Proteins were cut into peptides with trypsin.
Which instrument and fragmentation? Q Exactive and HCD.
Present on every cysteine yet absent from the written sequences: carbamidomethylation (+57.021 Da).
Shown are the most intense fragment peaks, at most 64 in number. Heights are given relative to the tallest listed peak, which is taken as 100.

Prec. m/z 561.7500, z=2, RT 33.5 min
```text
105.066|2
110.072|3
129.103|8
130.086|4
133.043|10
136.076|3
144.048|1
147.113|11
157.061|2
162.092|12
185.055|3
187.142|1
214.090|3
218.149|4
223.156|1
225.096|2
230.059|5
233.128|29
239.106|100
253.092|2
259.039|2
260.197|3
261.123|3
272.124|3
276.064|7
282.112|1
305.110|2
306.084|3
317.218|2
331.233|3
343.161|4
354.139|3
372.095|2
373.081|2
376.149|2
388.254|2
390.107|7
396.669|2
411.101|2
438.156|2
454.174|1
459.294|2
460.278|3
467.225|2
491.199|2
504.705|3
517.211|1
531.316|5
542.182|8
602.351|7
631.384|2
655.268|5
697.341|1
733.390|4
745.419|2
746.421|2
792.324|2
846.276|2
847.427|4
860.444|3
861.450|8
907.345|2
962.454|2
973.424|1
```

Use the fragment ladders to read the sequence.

The precursor is at m/z 561.7500, its charge is 2+, and its neutral mass is 1121.485 Da.

With water plus a proton (19.018) as the starting point, the y ladder from the C-terminus reads:
y1 147.113: +128.095 = K
y2 260.197: +113.084 = L/I
y3 331.233: +71.036 = A
y4 460.278: +129.045 = E
y5 531.316: +71.038 = A
y6 602.351: +71.035 = A
y7 733.390: +131.039 = M
y8 847.427: +114.037 = N
y9 962.454: +115.027 = D
Remaining mass between the last y ion and MH+: 160.04 = C(+57.02)

b series, read from the N-terminus, beginning at a proton (1.007):
b2 276.064: +275.057 = a gap that could be C(+57.02) + D
b3 390.107: +114.043 = N

Calculated mass 1121.485 Da; matched peptide CDNMAAEAIK. Telling L from I takes more than these masses.

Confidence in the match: high
Peaks accounted for:
129.103  y1-18
130.086  y1-17
133.043  a1
147.113  y1
260.197  y2
272.124  int AAE
276.064  b2
331.233  y3
343.161  int AAEA
372.095  b3-18
373.081  b3-17
390.107  b3
460.278  y4
531.316  y5
602.351  y6
733.390  y7
846.276  b8-17
847.427  y8
962.454  y9